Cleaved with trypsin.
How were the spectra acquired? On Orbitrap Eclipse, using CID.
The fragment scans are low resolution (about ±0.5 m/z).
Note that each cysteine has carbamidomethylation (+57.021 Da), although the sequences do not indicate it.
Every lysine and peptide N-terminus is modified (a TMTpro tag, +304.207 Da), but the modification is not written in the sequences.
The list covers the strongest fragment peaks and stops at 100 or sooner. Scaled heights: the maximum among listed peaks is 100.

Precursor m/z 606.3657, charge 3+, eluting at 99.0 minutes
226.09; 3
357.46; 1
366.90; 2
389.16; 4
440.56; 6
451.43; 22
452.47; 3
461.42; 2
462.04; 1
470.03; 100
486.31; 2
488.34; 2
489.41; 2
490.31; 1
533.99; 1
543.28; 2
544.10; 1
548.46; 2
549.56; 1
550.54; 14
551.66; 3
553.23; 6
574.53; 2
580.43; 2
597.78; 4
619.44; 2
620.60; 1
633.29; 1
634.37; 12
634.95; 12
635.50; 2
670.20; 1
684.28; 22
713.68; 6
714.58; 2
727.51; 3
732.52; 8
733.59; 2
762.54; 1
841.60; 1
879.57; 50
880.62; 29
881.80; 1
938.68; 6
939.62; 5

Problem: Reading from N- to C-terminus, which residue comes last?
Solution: That is lysine (K).

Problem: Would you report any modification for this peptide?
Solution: None to report.

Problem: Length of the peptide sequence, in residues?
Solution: Peptide length = 10 residues.

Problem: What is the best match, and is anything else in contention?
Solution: TVNLFPQYVK, secure, 99%

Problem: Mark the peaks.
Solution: 440.56 -> b5++, 451.43 -> y1, 452.47 -> y1 M+1, 470.03 -> y5++, 550.54 -> y2, 551.66 -> y2 M+1, 634.37 -> b8++, 684.28 -> b9++, 713.68 -> y3, 732.52 -> b4, 733.59 -> b4 M+1, 879.57 -> b5, 880.62 -> b5 M+1, 938.68 -> y5

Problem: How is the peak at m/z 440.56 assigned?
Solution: Peak m/z 440.56 -> b5++: the first 5 residues (TVNLF), charge 2+.

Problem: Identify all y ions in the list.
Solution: y1, y2, y3 and y5.

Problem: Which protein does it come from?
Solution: Secernin-3 (Scrn3, Q3TMH2), residues 397 to 406.